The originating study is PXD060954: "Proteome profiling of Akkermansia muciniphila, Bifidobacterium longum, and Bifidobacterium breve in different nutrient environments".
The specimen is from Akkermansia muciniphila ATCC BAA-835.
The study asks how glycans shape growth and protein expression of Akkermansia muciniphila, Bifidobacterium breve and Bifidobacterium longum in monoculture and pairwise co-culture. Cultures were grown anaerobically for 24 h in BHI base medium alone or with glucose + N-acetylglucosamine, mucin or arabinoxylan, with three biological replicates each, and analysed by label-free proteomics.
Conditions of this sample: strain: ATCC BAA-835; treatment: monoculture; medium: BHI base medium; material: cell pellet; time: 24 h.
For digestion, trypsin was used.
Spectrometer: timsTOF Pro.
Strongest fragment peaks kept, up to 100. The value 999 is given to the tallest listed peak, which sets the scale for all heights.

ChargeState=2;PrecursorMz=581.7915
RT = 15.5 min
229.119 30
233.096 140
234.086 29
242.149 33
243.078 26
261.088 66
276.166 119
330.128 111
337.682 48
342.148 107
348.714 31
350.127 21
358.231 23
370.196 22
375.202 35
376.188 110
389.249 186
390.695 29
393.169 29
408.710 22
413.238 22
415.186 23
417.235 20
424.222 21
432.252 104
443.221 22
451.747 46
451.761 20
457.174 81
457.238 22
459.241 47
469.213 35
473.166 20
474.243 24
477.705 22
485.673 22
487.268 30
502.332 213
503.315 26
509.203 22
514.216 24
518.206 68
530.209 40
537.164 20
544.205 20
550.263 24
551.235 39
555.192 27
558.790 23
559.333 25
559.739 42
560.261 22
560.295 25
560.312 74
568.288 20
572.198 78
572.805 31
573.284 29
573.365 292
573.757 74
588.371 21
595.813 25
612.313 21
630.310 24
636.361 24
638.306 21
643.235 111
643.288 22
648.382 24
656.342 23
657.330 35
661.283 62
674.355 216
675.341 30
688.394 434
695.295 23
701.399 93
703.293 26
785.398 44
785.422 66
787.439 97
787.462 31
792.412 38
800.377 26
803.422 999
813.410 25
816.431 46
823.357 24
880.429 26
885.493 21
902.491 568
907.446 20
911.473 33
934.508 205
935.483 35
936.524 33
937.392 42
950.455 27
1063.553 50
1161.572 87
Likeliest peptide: EMVDDALITR
Reliability: 99%
Formula: C48H83N13O18S; Calculated mass: 1161.5700 Da; Share of listed intensity explained: 53%; Bonds covered: 7 of 9; Source protein: Outer membrane autotransporter barrel domain protein (Amuc_1283, B2URM3); Position in protein: 217-226; Measured neutral mass: 1161.568 Da; Order not shown by the fragments: E1-M2, T9-R10
Assigned peaks:
233.096,a2
243.078,b2-H2O
261.088,b2
276.166,y2
330.128,internal-VDD
342.148,b3-H2O
389.249,y3
413.238,internal-DALI
451.747,y8^2
457.174,b4-H2O
502.332,y4
572.198,b5-H2O
573.365,y5
643.235,b6-H2O
688.394,y6
803.422,y7
902.491,y8